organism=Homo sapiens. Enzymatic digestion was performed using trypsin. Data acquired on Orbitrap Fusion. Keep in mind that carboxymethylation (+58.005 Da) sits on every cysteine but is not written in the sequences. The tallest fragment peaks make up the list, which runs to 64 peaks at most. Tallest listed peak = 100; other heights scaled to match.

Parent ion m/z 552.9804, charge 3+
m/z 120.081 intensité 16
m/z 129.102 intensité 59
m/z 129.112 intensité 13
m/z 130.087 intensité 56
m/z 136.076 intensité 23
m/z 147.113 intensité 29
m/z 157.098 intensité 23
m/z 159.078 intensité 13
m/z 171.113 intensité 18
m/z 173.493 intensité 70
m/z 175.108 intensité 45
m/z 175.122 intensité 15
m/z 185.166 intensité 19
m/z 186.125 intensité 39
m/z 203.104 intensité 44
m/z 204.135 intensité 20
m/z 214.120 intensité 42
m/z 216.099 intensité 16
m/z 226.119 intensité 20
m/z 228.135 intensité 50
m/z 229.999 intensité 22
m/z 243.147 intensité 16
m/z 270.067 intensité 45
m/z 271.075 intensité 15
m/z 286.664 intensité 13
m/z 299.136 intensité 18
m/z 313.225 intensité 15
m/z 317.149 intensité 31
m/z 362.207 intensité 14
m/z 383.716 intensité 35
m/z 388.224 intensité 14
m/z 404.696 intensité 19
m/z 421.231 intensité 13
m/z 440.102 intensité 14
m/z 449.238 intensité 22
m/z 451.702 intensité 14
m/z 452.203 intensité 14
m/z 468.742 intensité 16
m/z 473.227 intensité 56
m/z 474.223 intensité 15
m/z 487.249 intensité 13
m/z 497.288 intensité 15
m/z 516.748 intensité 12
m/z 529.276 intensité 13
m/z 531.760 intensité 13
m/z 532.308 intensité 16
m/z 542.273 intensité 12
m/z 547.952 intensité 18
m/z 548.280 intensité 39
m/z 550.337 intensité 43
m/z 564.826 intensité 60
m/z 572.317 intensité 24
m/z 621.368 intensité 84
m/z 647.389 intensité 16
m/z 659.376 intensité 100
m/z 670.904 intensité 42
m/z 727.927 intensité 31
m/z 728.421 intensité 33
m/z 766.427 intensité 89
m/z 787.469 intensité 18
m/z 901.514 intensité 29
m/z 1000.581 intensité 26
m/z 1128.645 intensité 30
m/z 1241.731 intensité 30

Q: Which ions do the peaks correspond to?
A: [(147.113, "y1"), (204.135, "y2"), (362.207, "y4"), (449.238, "y5"), (659.376, "y7"), (787.469, "y8"), (901.514, "y9"), (1000.581, "y10"), (1128.645, "y12"), (564.826, "y12^2"), (1241.731, "y13"), (621.368, "y13^2"), (670.904, "y14^2"), (727.927, "y15^2"), (203.104, "b2"), (317.149, "b3"), (129.102, "y1-18"), (130.087, "y1-17"), (186.125, "y2-18"), (299.136, "b3-18"), (175.108, "a2"), (216.099, "int. SAG"), (228.135, "int. GAV")]

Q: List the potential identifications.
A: TTNVLGAVNKPLSSAGK
Estimated confidence: firm, 99%

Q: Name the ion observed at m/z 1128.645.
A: For m/z 1128.645, the assignment is y12: the last 12 residues (GAVNKPLSSAGK), charge 1+.

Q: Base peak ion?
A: The ion observed at m/z 659.376 is y7. It represents the last 7 residues (PLSSAGK), charge 1+.